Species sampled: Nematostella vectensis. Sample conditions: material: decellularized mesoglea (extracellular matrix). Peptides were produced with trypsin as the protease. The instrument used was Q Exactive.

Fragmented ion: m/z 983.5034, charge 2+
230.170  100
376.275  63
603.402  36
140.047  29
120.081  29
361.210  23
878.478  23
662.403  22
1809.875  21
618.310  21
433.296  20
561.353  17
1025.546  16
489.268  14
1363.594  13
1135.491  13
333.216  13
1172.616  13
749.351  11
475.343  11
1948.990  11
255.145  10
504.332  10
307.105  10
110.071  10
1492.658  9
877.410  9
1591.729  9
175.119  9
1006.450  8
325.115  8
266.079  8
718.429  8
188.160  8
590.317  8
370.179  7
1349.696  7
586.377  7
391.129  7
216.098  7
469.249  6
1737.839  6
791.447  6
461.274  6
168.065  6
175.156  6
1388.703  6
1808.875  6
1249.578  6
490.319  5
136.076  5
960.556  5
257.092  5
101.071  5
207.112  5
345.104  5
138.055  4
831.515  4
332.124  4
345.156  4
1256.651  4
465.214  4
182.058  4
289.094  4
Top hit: [+229.1629]-MQEMQEELDQVK[+229.1629]
Estimated confidence: 99%
Mods: a TMT 6/10/11-plex tag on the N-terminus and a TMT 6/10/11-plex tag on K12
Monoisotopic mass: 1964.9953 Da
Mass error: -1.5 ppm
Precursor neutral mass: 1964.992 Da
Peptide ends: one end was not made by the enzyme
Order not shown by the fragments: none
Fragment annotation:
230.170  100 tag ion
376.275  63 y1
603.402  36 y3
140.047  29 ?
120.081  29 ?
361.210  23 b1
878.478  23 ?
662.403  22 ?
1809.875  21 ?
618.310  21 b3
433.296  20 ?
561.353  17 ?
1025.546  16 ?
489.268  14 b2
1363.594  13 b9
1135.491  13 b7
333.216  13 a1
1172.616  13 ?
749.351  11 b4
475.343  11 y2
1948.990  11 ?
255.145  10 ?
504.332  10 ?
307.105  10 ?
110.071  10 ?
1492.658  9 ?
877.410  9 b5
1591.729  9 ?
175.119  9 ?
1006.450  8 b6
325.115  8 ?
266.079  8 ?
718.429  8 y4
188.160  8 ?
590.317  8 a3
370.179  7 ?
1349.696  7 ?
586.377  7 y3-NH3
391.129  7 ?
216.098  7 ?
469.249  6 ?
1737.839  6 ?
791.447  6 ?
461.274  6 a2
168.065  6 ?
175.156  6 ?
1388.703  6 ?
1808.875  6 ?
1249.578  6 ?
490.319  5 ?
136.076  5 ?
960.556  5 y6
257.092  5 ?
101.071  5 imm. Q
207.112  5 ?
345.104  5 ?
138.055  4 ?
831.515  4 y5
332.124  4 ?
345.156  4 ?
1256.651  4 ?
465.214  4 ?
182.058  4 ?
289.094  4 ?